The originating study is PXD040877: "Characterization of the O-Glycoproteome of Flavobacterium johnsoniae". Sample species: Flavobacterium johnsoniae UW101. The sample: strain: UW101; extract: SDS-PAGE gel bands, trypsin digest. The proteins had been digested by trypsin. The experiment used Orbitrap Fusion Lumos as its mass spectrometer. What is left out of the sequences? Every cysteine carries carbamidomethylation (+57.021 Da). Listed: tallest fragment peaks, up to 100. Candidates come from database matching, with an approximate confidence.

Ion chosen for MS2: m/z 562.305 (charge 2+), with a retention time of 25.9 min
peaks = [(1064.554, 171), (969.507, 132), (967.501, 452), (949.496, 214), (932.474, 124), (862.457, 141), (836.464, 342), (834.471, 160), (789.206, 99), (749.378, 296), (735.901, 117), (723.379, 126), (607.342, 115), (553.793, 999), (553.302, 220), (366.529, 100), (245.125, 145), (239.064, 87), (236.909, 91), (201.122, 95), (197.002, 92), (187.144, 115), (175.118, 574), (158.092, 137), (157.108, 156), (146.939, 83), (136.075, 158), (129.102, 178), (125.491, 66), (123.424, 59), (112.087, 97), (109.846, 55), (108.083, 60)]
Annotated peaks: imm(R-NH3) (112.087), imm(Y) (136.075), y1-H2O (157.108), y1-NH3 (158.092), y1 (175.118), int LS (201.122), y2-NH3 (245.125), p-H2O++ (553.302), p-NH3++ (553.793), b6 (749.378), y7 (836.464), b7 (862.457), b8-NH3 (932.474), b8 (949.496), y8 (967.501)
Likeliest peptide: RMALYNLSR (0.98)
Modifications: none; Molecular formula: C48H82N16O13S; Share of listed intensity explained: 69%; Source protein: Hypothetical lipoprotein (Fjoh_1351, A5FK82); Position in protein: 166-174; Neutral mass: 1122.595 Da; Order not shown by the fragments: A3-N6